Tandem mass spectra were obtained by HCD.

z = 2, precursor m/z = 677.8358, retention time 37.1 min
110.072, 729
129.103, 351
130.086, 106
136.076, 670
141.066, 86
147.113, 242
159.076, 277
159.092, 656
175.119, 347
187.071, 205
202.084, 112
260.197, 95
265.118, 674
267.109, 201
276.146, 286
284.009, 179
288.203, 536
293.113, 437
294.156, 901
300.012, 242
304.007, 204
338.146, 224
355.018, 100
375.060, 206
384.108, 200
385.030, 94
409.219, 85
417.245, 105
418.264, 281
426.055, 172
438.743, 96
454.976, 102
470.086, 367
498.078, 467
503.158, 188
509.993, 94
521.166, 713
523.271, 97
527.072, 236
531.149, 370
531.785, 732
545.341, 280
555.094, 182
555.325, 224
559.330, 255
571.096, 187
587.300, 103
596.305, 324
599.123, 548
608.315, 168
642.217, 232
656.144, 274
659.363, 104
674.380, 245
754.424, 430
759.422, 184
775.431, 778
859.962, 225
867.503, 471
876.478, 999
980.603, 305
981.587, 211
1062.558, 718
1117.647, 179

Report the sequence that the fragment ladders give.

The precursor appears at m/z 677.8358 with charge 2+; its neutral mass is 1353.657 Da.

Here is the y series, read from the C-terminus and starting from water plus a proton (19.018):
y1 175.119: +156.101 = R
y2 288.203: +113.084 = L/I
y3 417.245: +129.042 = E
y4 545.341: +128.096 = K
y5 674.380: +129.039 = E
y6 775.431: +101.051 = T
y7 876.478: +101.047 = T
y8 1062.558: +186.080 = W
From the final y ion to the full peptide (MH+): 292.11 = perhaps E + Y (order unknown)

That gives <292.11>WTTEKELR; these steps do not settle the rest. L stands for leucine or isoleucine, which have the same mass.

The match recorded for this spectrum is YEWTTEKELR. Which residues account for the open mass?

292.11: YE, 292.106 by calculation
Calculated mass 1353.656 Da; observed 1353.657 Da.

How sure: 0.99
Fragment matches:
876.478,y7
775.431,y6
531.785,y8²⁺
1062.558,y8
265.118,a2
136.076,Y immonium
159.092,W immonium
288.203,y2
293.113,b2
175.119,y1
596.305,y9²⁺
545.341,y4
674.380,y5
417.245,y3
587.300,y9-H2O²⁺
523.271,y8-NH3²⁺
438.743,y7²⁺